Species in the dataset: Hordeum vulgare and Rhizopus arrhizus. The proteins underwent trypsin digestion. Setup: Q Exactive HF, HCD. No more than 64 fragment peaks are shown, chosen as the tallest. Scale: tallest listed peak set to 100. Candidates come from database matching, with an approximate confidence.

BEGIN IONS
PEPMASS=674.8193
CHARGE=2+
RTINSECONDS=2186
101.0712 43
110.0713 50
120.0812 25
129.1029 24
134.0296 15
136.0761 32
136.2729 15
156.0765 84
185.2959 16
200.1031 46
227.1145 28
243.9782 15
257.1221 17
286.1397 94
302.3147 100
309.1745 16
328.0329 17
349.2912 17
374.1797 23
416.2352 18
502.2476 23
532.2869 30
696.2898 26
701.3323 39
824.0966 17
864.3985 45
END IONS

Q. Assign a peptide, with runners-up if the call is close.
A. GDIAQYAQQFAH
Probability: 99%
Lower-ranked matches: none found

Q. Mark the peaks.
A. b3 286.1397, y1 156.0765, H immonium 110.0713, internal AQ 200.1031, y7 864.3985, Q immonium 101.0712, y6 701.3323, Y immonium 136.0761, y2 227.1145, F immonium 120.0812, y4 502.2476, y3 374.1797, internal QQ 257.1221

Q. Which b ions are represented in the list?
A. b3.